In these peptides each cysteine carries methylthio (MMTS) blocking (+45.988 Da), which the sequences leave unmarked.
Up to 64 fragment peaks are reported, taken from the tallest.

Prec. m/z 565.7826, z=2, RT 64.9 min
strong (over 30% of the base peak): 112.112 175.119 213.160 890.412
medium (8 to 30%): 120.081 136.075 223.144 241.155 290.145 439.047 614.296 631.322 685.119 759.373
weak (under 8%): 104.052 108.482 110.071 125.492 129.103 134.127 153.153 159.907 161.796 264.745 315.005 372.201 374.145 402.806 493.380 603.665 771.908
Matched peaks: 104.052 is Imm-M | 112.112 is a1 | 175.119 is y1 | 213.160 is a2 | 223.144 is b2-H2O | 241.155 is b2 | 290.145 is y2 | 372.201 is b3 | 614.296 is b5 | 631.322 is y5 | 759.373 is y6 | 890.412 is y7
What it could be:
1. [+26.0157]-ITMQNLNDR	more likely than not
2. [+26.0157]-LTMQNLNDR	less likely
The sequence fits with Ile and with Leu.
Neutral mass: 1129.551 Da

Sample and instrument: Peptides were produced with trypsin as the protease. Spectra from LTQ Orbitrap Velos, fragmentation method HCD.